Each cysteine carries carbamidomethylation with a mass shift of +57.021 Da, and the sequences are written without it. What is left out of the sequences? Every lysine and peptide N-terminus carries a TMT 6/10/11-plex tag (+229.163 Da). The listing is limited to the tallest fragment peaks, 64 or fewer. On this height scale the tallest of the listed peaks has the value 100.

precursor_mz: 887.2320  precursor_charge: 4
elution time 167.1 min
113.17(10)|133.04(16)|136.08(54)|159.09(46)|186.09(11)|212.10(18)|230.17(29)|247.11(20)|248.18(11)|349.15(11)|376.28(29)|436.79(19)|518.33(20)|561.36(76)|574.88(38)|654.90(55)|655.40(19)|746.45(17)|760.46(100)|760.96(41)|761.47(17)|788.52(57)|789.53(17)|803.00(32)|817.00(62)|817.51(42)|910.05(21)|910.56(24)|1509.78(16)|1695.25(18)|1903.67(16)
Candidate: AVKDYICPNIWLEYGQYSVGGIGQK, 0.90
Theoretical neutral mass: 3544.8997 Da
Explained intensity: 62%
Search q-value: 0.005
From protein: Spliceosome associated factor 3, U4/U6 recycling protein (Sart3, Q9JLI8)
Protein's organism: Mus musculus
Precursor neutral mass: 3544.899 Da
Residues the ladder does not order: A1-D4, P8-N9, L12-V19, G20-I22, G23-Q24
Ions assigned: 136.08: imm(Y), 159.09: imm(W), 376.28: y1, 436.79: b4^2, 518.33: b5^2, 561.36: y3, 574.88: b6^2, 654.90: b7^2, 760.46: b9^2, 788.52: y6, 789.53: y6 isotope, 817.00: b10^2, 910.05: b11^2

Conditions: The analysed material came from Mus musculus. Conditions of this sample: strain: FVB; material: embryo lysate; time: embryonic day 11.5; extract: 4xS1m aptamer RNA pulldown, RNase A eluate. Proteolysis: trypsin. How were the spectra acquired? On LTQ Orbitrap Elite, using HCD. Fragments were measured at unit resolution, so match them within 0.5 m/z.